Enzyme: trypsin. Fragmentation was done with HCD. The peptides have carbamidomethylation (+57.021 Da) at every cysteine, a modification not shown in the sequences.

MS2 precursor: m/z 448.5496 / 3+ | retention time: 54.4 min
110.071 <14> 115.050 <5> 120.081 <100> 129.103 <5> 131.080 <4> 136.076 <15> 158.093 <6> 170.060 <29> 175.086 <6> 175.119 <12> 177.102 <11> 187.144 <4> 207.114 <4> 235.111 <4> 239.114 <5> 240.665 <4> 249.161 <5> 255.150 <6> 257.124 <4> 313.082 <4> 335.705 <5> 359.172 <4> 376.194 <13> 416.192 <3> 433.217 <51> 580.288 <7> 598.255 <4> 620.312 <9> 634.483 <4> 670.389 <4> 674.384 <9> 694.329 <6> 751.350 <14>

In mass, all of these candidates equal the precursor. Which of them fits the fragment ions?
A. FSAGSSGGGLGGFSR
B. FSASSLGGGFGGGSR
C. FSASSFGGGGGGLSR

B; FSASSLGGGFGGGSR. Matching the b and y ions to the spectrum gives 2 for A, 7 for B and 2 for C.

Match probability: 0.99
Annotation: 175.119 [y1]; 376.194 [y4]; 433.217 [y5]; 580.288 [y6]; 694.329 [y8]; 751.350 [y9]; 235.111 [b2]; 158.093 [y1-NH3]; 359.172 [y4-NH3]; 416.192 [y5-NH3]; 207.114 [a2]; 115.050 [internal GG]; 120.081 [immonium F]